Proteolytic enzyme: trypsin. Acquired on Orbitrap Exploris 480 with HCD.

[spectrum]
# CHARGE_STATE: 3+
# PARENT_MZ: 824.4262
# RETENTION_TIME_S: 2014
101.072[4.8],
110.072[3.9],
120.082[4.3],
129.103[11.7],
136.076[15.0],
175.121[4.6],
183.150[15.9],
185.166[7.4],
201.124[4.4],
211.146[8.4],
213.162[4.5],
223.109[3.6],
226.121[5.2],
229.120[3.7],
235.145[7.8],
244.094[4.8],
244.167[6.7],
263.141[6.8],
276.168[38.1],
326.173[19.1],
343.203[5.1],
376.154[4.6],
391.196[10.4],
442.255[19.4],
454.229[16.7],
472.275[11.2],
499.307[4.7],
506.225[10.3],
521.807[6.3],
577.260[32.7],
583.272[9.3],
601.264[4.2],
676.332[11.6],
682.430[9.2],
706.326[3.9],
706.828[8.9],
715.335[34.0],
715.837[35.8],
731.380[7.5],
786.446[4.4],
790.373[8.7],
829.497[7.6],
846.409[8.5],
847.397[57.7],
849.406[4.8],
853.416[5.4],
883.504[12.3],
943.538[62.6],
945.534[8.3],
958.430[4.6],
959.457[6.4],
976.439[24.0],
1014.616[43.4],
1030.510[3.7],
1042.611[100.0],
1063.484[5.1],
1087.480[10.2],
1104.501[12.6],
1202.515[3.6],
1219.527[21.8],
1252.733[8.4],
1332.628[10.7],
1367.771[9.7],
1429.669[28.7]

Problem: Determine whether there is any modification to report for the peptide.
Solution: Negative.

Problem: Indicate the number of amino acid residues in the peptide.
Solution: Length: 22 residues.

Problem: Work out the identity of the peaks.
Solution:
1042.611 b9
943.538 b8
847.397 y8
1014.616 a9
276.168 y2
715.837 y13++ iso1
715.335 y13++
577.260 y5
1429.669 y13
976.439 y9
1219.527 y11
326.173 PLD internal
454.229 PLDQ internal
183.150 PL-CO internal
1104.501 y10
676.332 y6
472.275 b8++
1332.628 y12
391.196 y3
506.225 y4
1087.480 y10-NH3
1367.771 b12
583.272 PLDQE internal
682.430 b6
706.828 y13-NH3++
790.373 y7
1252.733 b11
211.146 PL internal
829.497 b7
185.166 a2
521.807 b9++
244.094 DQ internal
101.072 immonium Q
958.430 y9-H2O
175.121 y1
213.162 b2
201.124 LD-CO internal
120.082 immonium F
601.264 y11-H2O++
706.326 y13-H2O++
229.120 LD internal
1202.515 y11-NH3

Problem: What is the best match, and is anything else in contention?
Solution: VLVRVDFNVPLDQEGNVADDTR (99%)